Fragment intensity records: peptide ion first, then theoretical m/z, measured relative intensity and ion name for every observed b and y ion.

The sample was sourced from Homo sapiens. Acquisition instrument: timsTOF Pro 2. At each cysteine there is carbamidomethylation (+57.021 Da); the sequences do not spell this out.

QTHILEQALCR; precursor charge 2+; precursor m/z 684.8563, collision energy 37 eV
367.1725 585 b3
519.2708 424 y4
647.3293 999 y5
776.3719 811 y6
889.4560 398 y7
1002.5401 655 y8

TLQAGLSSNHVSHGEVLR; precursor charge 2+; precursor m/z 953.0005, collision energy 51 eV
288.2030 372 y2
343.1976 550 b3
387.2714 136 y3
414.2347 485 b4
573.3355 556 y5
584.3402 272 b6
710.3944 491 y6
758.4043 360 b8
797.4265 904 y7
872.4472 662 b9
896.4948 491 y8
1009.5062 402 b10
1033.5537 508 y9
1108.5746 414 b11
1147.5967 313 y10
1195.6066 443 b12
1234.6287 650 y11
1321.6608 420 y12
1332.6655 757 b13
1491.7662 999 y14

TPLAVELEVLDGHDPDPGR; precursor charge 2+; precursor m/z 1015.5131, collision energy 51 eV
312.1918 673 b3
329.1932 261 y3
383.2289 460 b4
482.2973 999 b5
541.2729 447 y5
611.3399 334 b6
656.2998 178 y6
724.4240 213 b7
793.3588 308 y7
850.3802 326 y8
853.4666 261 b8
952.5350 360 b9
965.4072 269 y9
1078.4912 243 y10
1177.5596 482 y11
1306.6022 191 y12
1489.7533 295 b14

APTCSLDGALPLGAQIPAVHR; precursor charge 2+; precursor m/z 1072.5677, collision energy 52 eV
411.2463 448 y3
517.2075 356 b5
579.3362 659 y5
630.2916 291 b6
692.4202 188 y6
745.3185 999 b7
820.4788 207 y7
873.3771 295 b9
891.5159 165 y8
948.5374 356 y9
986.4612 390 b10
1158.6742 505 y11
1271.7583 138 y12
1342.7954 168 y13
1399.8169 38 y14
1565.7992 218 b16

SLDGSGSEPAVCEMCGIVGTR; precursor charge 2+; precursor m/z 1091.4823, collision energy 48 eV
316.1503 346 b3
333.1881 384 y3
432.2565 426 y4
460.2038 468 b5
602.3621 468 y6
733.2999 999 b8
762.3927 282 y7
893.4332 299 y8
901.3898 198 b10
1000.4582 729 b11
1182.5065 253 y10
1281.5748 362 y11
1352.6119 417 y12
1449.6647 139 y13

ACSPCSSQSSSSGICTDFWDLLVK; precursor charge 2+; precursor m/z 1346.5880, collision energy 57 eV
319.1071 819 b3
472.3493 843 y4
576.1905 999 b5
587.3763 467 y5
663.2225 634 b6
750.2545 377 b7
773.4556 341 y6
878.3131 419 b8
920.5240 628 y7
965.3452 353 b9
1035.5509 640 y8
1052.3772 227 b10
1136.5986 539 y9
1139.4092 586 b11
1296.6293 676 y10
1396.5468 437 b14

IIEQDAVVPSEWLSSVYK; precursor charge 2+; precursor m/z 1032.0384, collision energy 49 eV
356.2180 760 b3
484.2766 858 b4
583.3086 336 y5
599.3035 932 b5
670.3406 999 b6
769.4091 567 b7
868.4775 798 b8
882.4720 343 y7
1195.5994 992 y10
1294.6677 358 y11
1393.7362 820 y12

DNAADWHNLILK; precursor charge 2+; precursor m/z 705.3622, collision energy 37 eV
260.1969 505 y2
486.3650 613 y4
600.4079 387 y5
673.2576 791 b6
737.4669 999 y6
810.3165 470 b7
923.5461 434 y7
924.3595 333 b8
1037.4435 446 b9
1109.6102 303 y9
1150.5276 54 b10
1180.6473 606 y10